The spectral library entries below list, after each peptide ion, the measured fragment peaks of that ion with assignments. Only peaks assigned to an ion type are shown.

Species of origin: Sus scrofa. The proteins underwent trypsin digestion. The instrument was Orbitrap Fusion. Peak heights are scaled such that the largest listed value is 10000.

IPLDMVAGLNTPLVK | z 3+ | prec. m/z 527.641
mz 147.1124; rel 1475; ann y1
mz 183.1488; rel 927; ann a2
mz 211.1434; rel 1630; ann b2
mz 246.1812; rel 1285; ann y2
mz 310.2116; rel 709; ann internal-PLV
mz 326.1713; rel 2238; ann internal-PLD
mz 327.6974; rel 1023; ann y6-NH3^2
mz 439.2553; rel 1809; ann b4
mz 456.3185; rel 5771; ann y4
mz 457.2123; rel 2317; ann internal-PLDM
mz 556.2820; rel 2913; ann internal-PLDMV
mz 557.3673; rel 3030; ann y5
mz 570.2960; rel 3879; ann b5
mz 627.3196; rel 1559; ann internal-PLDMVA
mz 641.3651; rel 1343; ann a6
mz 653.3986; rel 3064; ann y6-H2O
mz 669.3651; rel 5039; ann b6
mz 671.4086; rel 10000; ann y6
mz 740.4055; rel 820; ann b7
mz 769.4283; rel 1401; ann a8
mz 784.4948; rel 1241; ann y7
mz 797.4238; rel 4871; ann b8
mz 823.5074; rel 594; ann y8-H2O
mz 824.4953; rel 1628; ann y8-NH3
mz 841.5154; rel 3640; ann y8
mz 895.5330; rel 706; ann y9-NH3
mz 912.5448; rel 1639; ann y9
Certainty: 98%

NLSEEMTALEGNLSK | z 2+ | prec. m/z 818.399
mz 200.1394; rel 10000; ann a2
mz 211.1077; rel 652; ann b2-NH3
mz 228.1343; rel 4551; ann b2
mz 234.1451; rel 1037; ann y2
mz 297.1562; rel 1307; ann b3-H2O
mz 315.1667; rel 1053; ann b3
mz 346.1253; rel 1359; ann internal-SEE
mz 426.2000; rel 978; ann b4-H2O
mz 518.2942; rel 3916; ann y5
mz 573.2543; rel 1200; ann b5
mz 647.3370; rel 3457; ann y6
mz 760.4207; rel 4438; ann y7
mz 809.3940; rel 679; ann precursor-H2O^2
mz 831.4578; rel 4917; ann y8
mz 932.5053; rel 6860; ann y9
mz 1063.5454; rel 5068; ann y10
mz 1174.5732; rel 864; ann y11-H2O
mz 1175.5554; rel 656; ann y11-NH3
mz 1192.5879; rel 4834; ann y11
mz 1303.6238; rel 605; ann y12-H2O
mz 1321.6301; rel 3640; ann y12
mz 1390.6526; rel 929; ann y13-H2O
mz 1408.6606; rel 9321; ann y13
Certainty: 99%

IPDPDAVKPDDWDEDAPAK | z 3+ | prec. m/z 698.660
mz 183.1486; rel 938; ann a2
mz 185.0920; rel 1625; ann internal-PD-CO
mz 211.1435; rel 649; ann b2
mz 213.0868; rel 4218; ann internal-PD
mz 284.1236; rel 824; ann internal-PDA
mz 315.2031; rel 1994; ann y3
mz 326.1714; rel 1403; ann b3
mz 328.1140; rel 675; ann internal-DPD
mz 383.1932; rel 1589; ann internal-PDAV
mz 386.2407; rel 2282; ann y4
mz 399.1531; rel 636; ann internal-DPDA
mz 496.2051; rel 505; ann internal-PDPDA
mz 511.2888; rel 686; ann internal-PDAVK
mz 590.2734; rel 2981; ann y16^3
mz 595.2742; rel 1254; ann internal-PDPDAV
mz 629.7653; rel 1442; ann y11^2
mz 660.9675; rel 2417; ann y18^3
mz 661.3027; rel 3214; ann y18^3 M+1
mz 693.8134; rel 876; ann y12^2
mz 708.3594; rel 565; ann b7
mz 745.3412; rel 1284; ann y7
mz 778.8693; rel 867; ann y14^2
mz 779.3680; rel 928; ann y14^2 M+1
mz 836.3883; rel 1096; ann y15^2
mz 854.8716; rel 623; ann b15^2
mz 884.9070; rel 10000; ann y16^2
mz 931.4149; rel 1079; ann y8
mz 942.4212; rel 2264; ann y17^2
mz 990.9471; rel 2632; ann y18^2
mz 1046.4498; rel 964; ann y9
mz 1258.5234; rel 5114; ann y11
mz 1386.6248; rel 1034; ann y12
Certainty: 99%